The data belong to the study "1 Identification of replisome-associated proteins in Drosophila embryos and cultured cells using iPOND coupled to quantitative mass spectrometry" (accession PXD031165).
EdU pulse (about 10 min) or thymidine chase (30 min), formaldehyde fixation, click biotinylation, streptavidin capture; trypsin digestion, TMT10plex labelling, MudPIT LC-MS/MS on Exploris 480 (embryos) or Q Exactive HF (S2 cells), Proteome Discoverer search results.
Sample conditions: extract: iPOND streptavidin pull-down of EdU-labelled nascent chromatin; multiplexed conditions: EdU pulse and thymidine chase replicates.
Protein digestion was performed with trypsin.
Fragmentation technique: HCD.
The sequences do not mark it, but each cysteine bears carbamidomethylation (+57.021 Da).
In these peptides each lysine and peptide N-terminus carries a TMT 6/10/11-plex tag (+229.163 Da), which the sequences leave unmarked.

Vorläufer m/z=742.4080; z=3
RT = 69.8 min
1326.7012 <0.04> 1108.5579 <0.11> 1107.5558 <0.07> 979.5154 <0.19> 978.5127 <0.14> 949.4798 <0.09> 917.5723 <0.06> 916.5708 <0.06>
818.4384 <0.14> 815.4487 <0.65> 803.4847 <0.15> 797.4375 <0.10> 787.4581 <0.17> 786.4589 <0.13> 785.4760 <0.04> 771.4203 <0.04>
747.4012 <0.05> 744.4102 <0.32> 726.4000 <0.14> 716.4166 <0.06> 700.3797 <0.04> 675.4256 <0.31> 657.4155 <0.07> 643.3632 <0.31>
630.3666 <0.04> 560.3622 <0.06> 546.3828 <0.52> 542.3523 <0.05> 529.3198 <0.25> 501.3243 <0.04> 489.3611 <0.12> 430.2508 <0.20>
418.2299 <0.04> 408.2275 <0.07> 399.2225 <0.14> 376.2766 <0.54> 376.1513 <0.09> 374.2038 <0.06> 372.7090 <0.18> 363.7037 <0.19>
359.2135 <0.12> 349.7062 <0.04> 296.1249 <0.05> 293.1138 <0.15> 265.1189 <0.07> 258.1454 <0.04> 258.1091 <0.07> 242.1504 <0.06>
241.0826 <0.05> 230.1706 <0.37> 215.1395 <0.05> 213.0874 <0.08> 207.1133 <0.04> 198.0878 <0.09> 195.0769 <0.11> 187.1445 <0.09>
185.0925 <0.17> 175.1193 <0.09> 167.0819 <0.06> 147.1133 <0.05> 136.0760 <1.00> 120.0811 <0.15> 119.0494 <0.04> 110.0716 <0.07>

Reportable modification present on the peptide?
No, none.

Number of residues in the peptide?
Its length is 16 residues.

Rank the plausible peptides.
* EAVNTAYETTLQEGLK (0.99)

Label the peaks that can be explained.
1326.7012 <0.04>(unknown) 1108.5579 <0.11>(unknown) 1107.5558 <0.07>(b_8) 979.5154 <0.19>(unknown) 978.5127 <0.14>(b_7) 949.4798 <0.09>(unknown) 917.5723 <0.06>(y_6 isotope) 916.5708 <0.06>(y_6)
818.4384 <0.14>(unknown) 815.4487 <0.65>(b_6) 803.4847 <0.15>(y_5) 797.4375 <0.10>(b_6-H2O) 787.4581 <0.17>(a_6) 786.4589 <0.13>(y_5-NH3) 785.4760 <0.04>(y_5-H2O) 771.4203 <0.04>(unknown)
747.4012 <0.05>(unknown) 744.4102 <0.32>(b_5) 726.4000 <0.14>(b_5-H2O) 716.4166 <0.06>(a_5) 700.3797 <0.04>(unknown) 675.4256 <0.31>(y_4) 657.4155 <0.07>(y_4-H2O) 643.3632 <0.31>(b_4)
630.3666 <0.04>(unknown) 560.3622 <0.06>(unknown) 546.3828 <0.52>(y_3) 542.3523 <0.05>(unknown) 529.3198 <0.25>(b_3) 501.3243 <0.04>(a_3) 489.3611 <0.12>(y_2) 430.2508 <0.20>(b_2)
418.2299 <0.04>(unknown) 408.2275 <0.07>(unknown) 399.2225 <0.14>(unknown) 376.2766 <0.54>(y_1) 376.1513 <0.09>(unknown) 374.2038 <0.06>(unknown) 372.7090 <0.18>(unknown) 363.7037 <0.19>(unknown)
359.2135 <0.12>(b_1) 349.7062 <0.04>(unknown) 296.1249 <0.05>(unknown) 293.1138 <0.15>(int YE) 265.1189 <0.07>(int YE-CO) 258.1454 <0.04>(unknown) 258.1091 <0.07>(int QE) 242.1504 <0.06>(int LQ)
241.0826 <0.05>(unknown) 230.1706 <0.37>(intact tag) 215.1395 <0.05>(int TL) 213.0874 <0.08>(unknown) 207.1133 <0.04>(unknown) 198.0878 <0.09>(unknown) 195.0769 <0.11>(unknown) 187.1445 <0.09>(int TL-CO)
185.0925 <0.17>(unknown) 175.1193 <0.09>(unknown) 167.0819 <0.06>(unknown) 147.1133 <0.05>(unknown) 136.0760 <1.00>(imm(Y)) 120.0811 <0.15>(unknown) 119.0494 <0.04>(unknown) 110.0716 <0.07>(unknown)

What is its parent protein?
Probable enoyl-CoA hydratase, mitochondrial (Echs1, Q7JR58), residues 247 to 262.

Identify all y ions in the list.
y1, y2, y3, y4, y5 and y6.